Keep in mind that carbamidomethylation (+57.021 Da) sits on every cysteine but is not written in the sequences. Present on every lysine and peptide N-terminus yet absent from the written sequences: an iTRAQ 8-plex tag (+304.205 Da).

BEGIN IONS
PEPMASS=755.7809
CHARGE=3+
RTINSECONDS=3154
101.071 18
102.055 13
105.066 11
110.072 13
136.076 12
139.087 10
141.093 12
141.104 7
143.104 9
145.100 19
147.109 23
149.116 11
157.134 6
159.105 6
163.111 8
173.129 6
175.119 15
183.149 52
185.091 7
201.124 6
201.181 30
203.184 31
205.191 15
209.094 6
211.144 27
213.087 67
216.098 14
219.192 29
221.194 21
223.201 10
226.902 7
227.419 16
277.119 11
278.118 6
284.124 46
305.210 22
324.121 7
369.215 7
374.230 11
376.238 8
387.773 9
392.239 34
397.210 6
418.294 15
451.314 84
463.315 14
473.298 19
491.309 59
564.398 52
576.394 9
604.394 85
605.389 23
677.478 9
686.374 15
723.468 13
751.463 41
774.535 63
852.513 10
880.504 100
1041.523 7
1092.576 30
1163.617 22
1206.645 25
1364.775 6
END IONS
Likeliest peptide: SVIFEPDAISQPIIK
Posterior probability: 0.99
Precursor error: -1.4 ppm; Backbone bonds with an ion: 11 of 14; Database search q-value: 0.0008; Measured neutral mass: 2264.321 Da; Order not fixed by the main ion series: P6-D7, I9-Q11
Peak labels:
880.504  b5
604.394  b3
451.314  y1
213.087  internal-PD
774.535  y4
491.309  b2
183.149  internal-PI-CO
564.398  y2
284.124  internal-PDA
751.463  b4
392.239  b1
1092.576  b7
211.144  internal-PI
1163.617  b8
305.210  cleaved tag
473.298  b2-H2O
101.071  imm(Q)
216.098  internal-SQ
463.315  a2
102.055  imm(E)
723.468  a4
277.119  internal-FE
852.513  a5
387.773  y4(2+)
576.394  a3
677.478  y3
185.091  internal-PD-CO

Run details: The analysed material came from Capra hircus. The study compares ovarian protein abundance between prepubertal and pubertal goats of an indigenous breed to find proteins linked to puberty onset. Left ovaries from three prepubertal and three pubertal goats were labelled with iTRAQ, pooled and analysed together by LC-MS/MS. Experimental condition: strain: Anhui white goat; material: ovary; itraq mix: prepubertal and pubertal ovaries. The peptides result from digestion with trypsin. The experiment used Q Exactive HF as its mass spectrometer.